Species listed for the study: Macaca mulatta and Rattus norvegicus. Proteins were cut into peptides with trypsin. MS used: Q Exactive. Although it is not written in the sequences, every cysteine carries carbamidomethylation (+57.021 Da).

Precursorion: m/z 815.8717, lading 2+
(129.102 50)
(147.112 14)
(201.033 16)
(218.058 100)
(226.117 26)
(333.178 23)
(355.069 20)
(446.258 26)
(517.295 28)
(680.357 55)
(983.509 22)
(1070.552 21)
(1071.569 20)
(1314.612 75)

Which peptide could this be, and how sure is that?
1. GCVDESGFVYAIGEK	firm

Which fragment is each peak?
218.058 = b2, 1314.612 = y12, 680.357 = y6, 129.102 = y1-18, 517.295 = y5, 446.258 = y4, 333.178 = y3, 983.509 = y9, 1070.552 = y10, 147.112 = y1

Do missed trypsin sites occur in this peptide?
No site was missed.

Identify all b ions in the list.
b2.

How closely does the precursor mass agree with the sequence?
Error -3.4 ppm vs. calculated m/z 815.8745.

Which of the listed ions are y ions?
y1, y3, y4, y5, y6, y9, y10 and y12.